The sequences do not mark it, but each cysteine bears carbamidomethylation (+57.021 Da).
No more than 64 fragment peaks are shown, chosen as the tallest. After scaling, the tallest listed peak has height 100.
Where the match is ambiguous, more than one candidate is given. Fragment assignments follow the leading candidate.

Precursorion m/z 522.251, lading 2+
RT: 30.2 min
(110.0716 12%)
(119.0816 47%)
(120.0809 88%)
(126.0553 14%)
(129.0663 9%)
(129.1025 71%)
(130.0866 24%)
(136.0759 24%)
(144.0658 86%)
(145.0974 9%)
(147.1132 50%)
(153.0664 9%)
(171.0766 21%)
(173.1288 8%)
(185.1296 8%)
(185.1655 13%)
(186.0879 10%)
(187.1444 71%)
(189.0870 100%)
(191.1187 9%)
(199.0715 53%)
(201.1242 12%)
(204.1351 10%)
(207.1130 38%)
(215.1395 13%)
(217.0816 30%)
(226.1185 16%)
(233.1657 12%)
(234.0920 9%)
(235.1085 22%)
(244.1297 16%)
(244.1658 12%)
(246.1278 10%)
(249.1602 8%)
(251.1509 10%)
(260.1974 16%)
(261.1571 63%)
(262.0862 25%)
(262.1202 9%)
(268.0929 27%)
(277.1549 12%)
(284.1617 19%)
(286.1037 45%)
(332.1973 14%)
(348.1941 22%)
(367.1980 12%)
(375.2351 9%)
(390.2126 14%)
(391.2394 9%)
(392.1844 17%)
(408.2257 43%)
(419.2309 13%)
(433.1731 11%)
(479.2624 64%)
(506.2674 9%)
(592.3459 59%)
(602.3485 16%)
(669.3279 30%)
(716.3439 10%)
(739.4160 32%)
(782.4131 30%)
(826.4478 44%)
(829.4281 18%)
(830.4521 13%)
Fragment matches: 147.1132 is y1 +K, 260.1974 is y2 +L, 391.2394 is y3 +M, 506.2674 is y4 +D, 669.3279 is y5 +Y, 782.4131 is y6 +I, 262.0862 is b2 +TC, 129.1025 is y1-H2O, 130.0866 is y1-NH3, 234.0920 is a2, 136.0759 is Y immonium
Sequence: TCIYDMLK 90%
Molecular formula: C45H74N10O14S2 | Calculated mass: 1042.4827 Da | Intensity explained: 18% | Cleavages seen: 6 of 7 | Residues the ladder does not order: T1-C2
Looks chimeric with: DTSFLAFNK/2 at m/z 521.77, with 217.0816 is b2, 261.1571 is y2, 408.2257 is y3, 479.2624 is y4, 592.3459 is y5, 739.4160 is y6, 826.4478 is y7

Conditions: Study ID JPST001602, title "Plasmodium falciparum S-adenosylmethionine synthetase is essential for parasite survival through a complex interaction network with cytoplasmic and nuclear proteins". Biotin labelling (50 µM); streptavidin bead enrichment; SP3 tryptic digestion; nanoLC on HSS-T3 C18 with a 40-min gradient; Orbitrap Exploris 480 positive-mode DDA Top10; label-free quantification in MaxQuant; three technical replicates. Protease: trypsin. The fragments were produced by HCD.